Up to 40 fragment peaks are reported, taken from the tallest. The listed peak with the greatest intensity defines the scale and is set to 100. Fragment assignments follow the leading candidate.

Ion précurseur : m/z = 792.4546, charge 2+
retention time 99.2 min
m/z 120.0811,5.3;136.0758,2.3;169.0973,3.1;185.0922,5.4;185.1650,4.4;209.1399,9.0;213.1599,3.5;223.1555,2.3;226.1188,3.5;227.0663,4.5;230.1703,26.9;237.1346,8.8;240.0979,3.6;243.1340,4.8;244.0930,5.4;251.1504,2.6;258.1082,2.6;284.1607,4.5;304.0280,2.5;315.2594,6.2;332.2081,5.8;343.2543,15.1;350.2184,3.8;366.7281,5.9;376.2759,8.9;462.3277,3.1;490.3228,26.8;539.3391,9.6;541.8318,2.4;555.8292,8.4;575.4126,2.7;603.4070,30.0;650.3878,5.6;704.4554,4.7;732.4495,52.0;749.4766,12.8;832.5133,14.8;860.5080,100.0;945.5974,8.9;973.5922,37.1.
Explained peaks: b1 = 343.2543 | b2 = 490.3228 | b3 = 603.4070 | b4 = 732.4495 | b5 = 860.5080 | b6 = 973.5922 | b7++ = 555.8292 | y2-H2O = 244.0930 | a1 = 315.2594 | a2 = 462.3277 | a3 = 575.4126 | a4 = 704.4554 | a5 = 832.5133 | a6 = 945.5974 | int VL-CO = 185.1650 | int HV-CO = 209.1399 | int VL = 213.1599 | int IH-CO = 223.1555 | int HV = 237.1346 | int EQ-H2O = 240.0979 | int LE = 243.1340 | int IH = 251.1504 | int EQ = 258.1082 | int IHV = 350.2184 | immonium F = 120.0811 | cleaved tag = 230.1703
Ranking:
1. [TMT6plex]-LFLEQIHVLEN | 99%
Modifications: a TMT 6/10/11-plex tag on the N-terminus; Monoisotopic mass: 1582.8922 Da; Explained intensity: 84%; Bonds covered: 7 of 10; Measured neutral mass: 1582.895 Da; Cleavage: one end was not made by the enzyme; Stretches of unproven order: V8-N11

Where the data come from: The biological source of the sample is Mus musculus. Sample details: material: liver. Proteins were cut into peptides with trypsin. The measurements were made on Q Exactive HF.